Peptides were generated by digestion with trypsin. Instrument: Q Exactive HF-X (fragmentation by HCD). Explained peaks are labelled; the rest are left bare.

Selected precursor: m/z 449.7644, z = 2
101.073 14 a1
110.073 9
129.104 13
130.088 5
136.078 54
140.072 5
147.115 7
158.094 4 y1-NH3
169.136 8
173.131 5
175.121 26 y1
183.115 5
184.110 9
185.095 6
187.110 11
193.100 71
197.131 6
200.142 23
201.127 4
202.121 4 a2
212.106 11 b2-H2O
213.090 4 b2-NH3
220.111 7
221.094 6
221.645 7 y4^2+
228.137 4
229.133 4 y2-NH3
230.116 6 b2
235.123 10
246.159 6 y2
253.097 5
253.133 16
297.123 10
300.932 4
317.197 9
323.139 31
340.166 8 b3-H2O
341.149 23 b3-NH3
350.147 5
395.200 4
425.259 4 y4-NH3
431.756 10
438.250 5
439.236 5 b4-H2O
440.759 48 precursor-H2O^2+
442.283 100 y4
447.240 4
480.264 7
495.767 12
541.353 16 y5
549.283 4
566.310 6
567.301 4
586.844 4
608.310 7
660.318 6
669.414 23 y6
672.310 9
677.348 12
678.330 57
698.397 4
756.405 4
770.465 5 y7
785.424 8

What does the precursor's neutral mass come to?
The m/z less the proton mass (1.00728), all multiplied by 2, is 897.514 Da.

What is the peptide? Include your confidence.
QTQVPVAR
Probability: 99%
Close rivals: n/a

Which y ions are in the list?
y1, y2, y4, y5, y6 and y7.

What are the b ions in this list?
b2.

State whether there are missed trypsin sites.
It has none.